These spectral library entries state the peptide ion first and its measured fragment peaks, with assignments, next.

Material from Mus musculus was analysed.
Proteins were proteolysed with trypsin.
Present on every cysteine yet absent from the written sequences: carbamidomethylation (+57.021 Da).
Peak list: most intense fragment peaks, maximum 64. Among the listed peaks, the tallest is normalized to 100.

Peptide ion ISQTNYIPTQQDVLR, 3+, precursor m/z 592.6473
'101.071' '13' Q immonium, '102.055' '7', '110.071' '7', '120.081' '10', '129.102' '22', '130.086' '4', '136.076' '100' Y immonium, '147.112' '11', '171.113' '12' PT-CO internal, '173.128' '5' a2
'175.119' '20' y1, '181.097' '6' PT-H2O internal, '199.107' '7' PT internal, '201.123' '8' b2, '212.102' '4', '215.139' '9', '216.098' '15' SQ internal, '226.154' '5', '235.144' '41', '243.133' '6'
'244.166' '29', '249.160' '10', '263.139' '17', '267.108' '7', '285.007' '5', '288.202' '6' y2, '309.155' '5', '355.070' '11', '358.160' '5', '359.116' '4'
'379.160' '15' TNY internal, '387.270' '11' y3, '413.177' '4', '470.256' '5', '478.762' '21' y8 2+, '502.294' '8' y4, '544.272' '9' b5, '563.329' '5', '576.241' '8', '577.229' '7'
'594.249' '10', '630.355' '16' y5, '644.302' '5', '662.313' '5', '672.302' '10', '689.321' '9' b6-H2O, '690.315' '7', '700.320' '8', '700.821' '25', '707.334' '15' b6
'729.448' '5', '741.388' '7' y6-NH3, '749.416' '4', '757.361' '12', '758.415' '18' y6, '805.451' '5', '859.463' '18' y7, '869.447' '6', '918.539' '8', '938.503' '23' y8-H2O
'943.539' '8', '956.514' '89' y8, '1157.512' '7', '1400.632' '6'
Match probability: 99%

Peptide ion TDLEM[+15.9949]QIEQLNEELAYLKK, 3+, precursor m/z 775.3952
'101.071' '34' Q immonium, '102.055' '25' E immonium, '120.081' '21', '129.066' '26', '129.102' '62' y1-H2O, '130.086' '13' y1-NH3, '136.076' '21' Y immonium, '147.113' '24' y1, '171.076' '32', '189.087' '36' a2
'197.129' '11', '201.123' '19', '214.155' '14' QI-CO internal, '215.139' '18' LE-CO internal, '217.082' '100' b2, '228.134' '12' LN internal, '240.098' '19' EQ-H2O internal, '242.149' '19' QI internal, '242.186' '16' LK internal, '243.133' '33' LE internal
'244.093' '13' NE internal, '258.110' '14' EQ internal, '259.069' '11', '275.207' '39' y2, '276.101' '31' M[+15.9949]Q internal, '277.082' '10', '330.165' '29' b3, '348.191' '11' LAY internal, '371.191' '14' QIE internal, '387.132' '25' EM[+15.9949]Q-H2O internal
'388.291' '28' y3, '389.185' '20' M[+15.9949]QI internal, '405.142' '12' EM[+15.9949]Q internal, '459.209' '19' b4, '500.214' '11', '518.229' '24' LEM[+15.9949]Q internal, '551.354' '37' y4, '554.309' '11' y9 2+, '606.244' '16' b5, '622.391' '43' y5
'666.369' '13' y11-NH3 2+, '716.288' '12' b6-H2O, '734.300' '27' b6, '735.474' '35' y6, '739.403' '14' y12 2+, '847.377' '22' b7, '850.961' '10' y14-H2O 2+, '851.461' '22' y14-NH3 2+, '864.518' '35' y7, '901.487' '10' y15-CH4SO 2+
'908.507' '12', '933.490' '17' y15 2+, '976.410' '10', '993.565' '35' y8, '1007.577' '11', '1090.581' '18' y9-NH3, '1104.484' '10' b9, '1107.602' '75' y9, '1120.661' '13', '1220.688' '35' y10
'1331.730' '11' y11-NH3, '1348.749' '16' y11, '1477.790' '28' y12, '1590.877' '10' y13
Match probability: 99%

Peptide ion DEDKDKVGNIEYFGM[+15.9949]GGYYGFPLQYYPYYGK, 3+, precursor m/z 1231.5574
'120.081' '10' F immonium, '126.055' '5', '129.102' '18' y1-H2O, '130.086' '4' y1-NH3, '136.076' '25' Y immonium, '138.055' '13', '147.113' '7' y1, '168.066' '6', '183.149' '9' PL-CO internal, '204.087' '13'
'204.134' '20' y2, '211.144' '6' PL internal, '217.081' '5' a2, '226.118' '4', '233.128' '8' YP-CO internal, '244.129' '4' DK internal, '245.077' '5' b2, '261.123' '15' YP internal, '339.202' '19' PLQ internal, '367.197' '31' y3
'424.185' '11' YYP internal, '452.218' '9', '481.208' '4' PYYG internal, '502.266' '7' PLQY internal, '530.260' '9' y4, '603.224' '11' b5, '609.304' '5', '627.314' '100' y5, '637.333' '4', '646.334' '5'
'646.821' '6', '653.327' '5', '665.331' '6' PLQYY internal, '671.336' '4', '731.316' '7' b6, '790.376' '28' y6, '792.395' '5', '812.379' '6' b7-H2O, '830.389' '9' b7, '831.404' '6'
'908.471' '4', '953.438' '15' y7, '1004.441' '6', '1064.471' '5' y8-NH3, '1081.497' '8' y8, '1108.588' '4', '1109.605' '4', '1114.536' '7' b10, '1147.091' '4', '1195.580' '4'
'1200.142' '5', '1202.513' '4', '1243.584' '6' b11, '1291.637' '36' y10, '1292.637' '41' y10 iso1, '1406.644' '5' b12, '1407.653' '5' b12 iso1, '1439.708' '5', '1495.730' '8' y12, '1496.725' '13' y12 iso1
'1554.715' '5', '1659.793' '6', '1728.961' '5', '1792.948' '11'
Match probability: 99%

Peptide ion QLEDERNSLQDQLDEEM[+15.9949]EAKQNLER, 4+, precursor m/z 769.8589
'101.071' '25' a1, '102.055' '15' E immonium, '129.102' '19', '136.075' '14', '175.119' '40' y1, '196.144' '15', '197.128' '35', '214.155' '34' a2, '224.139' '9' b2-H2O, '225.123' '12' b2-NH3
'242.150' '12' b2, '244.093' '18' QD internal, '304.162' '9' y2, '330.139' '10', '359.203' '11', '468.210' '13' b4-H2O, '469.201' '18' b4-NH3, '477.209' '24', '531.290' '15' y4, '632.301' '11' y10 2+
'655.805' '18' b11-H2O 2+, '659.347' '27' y5, '664.820' '10', '696.823' '16' y11 2+, '719.833' '9' b12-H2O 2+, '722.339' '16' y12-CH4SO 2+, '749.367' '16', '749.605' '49', '749.852' '27', '752.348' '12'
'754.337' '36' y12 2+, '761.109' '11', '761.355' '27', '761.597' '15', '765.364' '22' precursor-H2O 4+, '765.607' '100' precursor-NH3 4+, '765.855' '82' precursor-NH3 4+ iso1, '766.345' '12', '778.876' '11', '787.444' '18' y6
'810.881' '24' y13 2+, '833.895' '9' b14-H2O 2+, '834.392' '15' b14-NH3 2+, '843.404' '19', '858.483' '16' y7, '864.743' '15', '865.065' '10', '866.906' '11', '868.378' '11' b7-NH3, '898.435' '9'
'900.423' '12' y15-CH4SO 2+, '924.431' '10', '932.425' '21' y15 2+, '933.411' '14', '937.398' '14', '945.761' '13' y23 3+, '946.097' '29' y23 3+ iso1, '951.382' '41', '955.407' '30' b8-NH3, '987.529' '13' y8
'987.946' '13' y16-NH3 2+, '1009.467' '10', '1068.499' '30' b9-NH3, '1070.548' '12'
Match probability: 99%